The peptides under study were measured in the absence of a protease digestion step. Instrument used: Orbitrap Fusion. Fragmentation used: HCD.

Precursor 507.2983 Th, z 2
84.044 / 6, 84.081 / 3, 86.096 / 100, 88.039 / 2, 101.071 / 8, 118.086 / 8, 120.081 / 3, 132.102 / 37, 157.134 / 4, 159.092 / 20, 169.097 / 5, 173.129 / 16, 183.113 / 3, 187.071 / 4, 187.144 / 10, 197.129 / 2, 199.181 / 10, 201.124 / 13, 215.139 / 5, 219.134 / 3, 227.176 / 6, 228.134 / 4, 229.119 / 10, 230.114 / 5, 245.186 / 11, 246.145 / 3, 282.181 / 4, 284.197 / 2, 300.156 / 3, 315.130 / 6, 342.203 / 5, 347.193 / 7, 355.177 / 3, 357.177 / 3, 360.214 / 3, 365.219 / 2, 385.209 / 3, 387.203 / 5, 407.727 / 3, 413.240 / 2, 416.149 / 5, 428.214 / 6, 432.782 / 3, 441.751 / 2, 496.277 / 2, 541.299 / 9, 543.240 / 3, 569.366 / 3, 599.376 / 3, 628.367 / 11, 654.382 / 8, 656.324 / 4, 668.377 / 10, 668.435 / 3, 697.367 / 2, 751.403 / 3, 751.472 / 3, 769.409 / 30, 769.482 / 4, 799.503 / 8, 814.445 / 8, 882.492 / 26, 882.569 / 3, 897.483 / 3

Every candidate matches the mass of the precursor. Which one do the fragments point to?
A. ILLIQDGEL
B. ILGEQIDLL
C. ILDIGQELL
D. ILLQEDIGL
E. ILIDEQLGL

B fits best.

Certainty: firm
Assigned peaks:
y1+	132.102
y2+	245.186
y3+	360.214
b2+	227.176
b3+	284.197
b4+	413.240
b5+	541.299
b6+	654.382
b7+	769.409
b8+	882.492
y3-H2O+	342.203
b7-H2O+	751.403
a2+	199.181
int. GE	187.071
int. ID	229.119
int. LGE	300.156
int. GEQ	315.130
int. QID	357.177
int. LGEQ	428.214
imm. E-H2O	84.044
imm. L/I	86.096
imm. D	88.039
imm. Q	101.071
Probably co-isolated: SIWPALTQV (2+), giving y1+ 118.086, b2+ 201.124, y2+ 246.145, y3+ 347.193, b3+ 387.203, y6+ 628.367, b6+ 668.377, y7+ 814.445, b8+ 897.483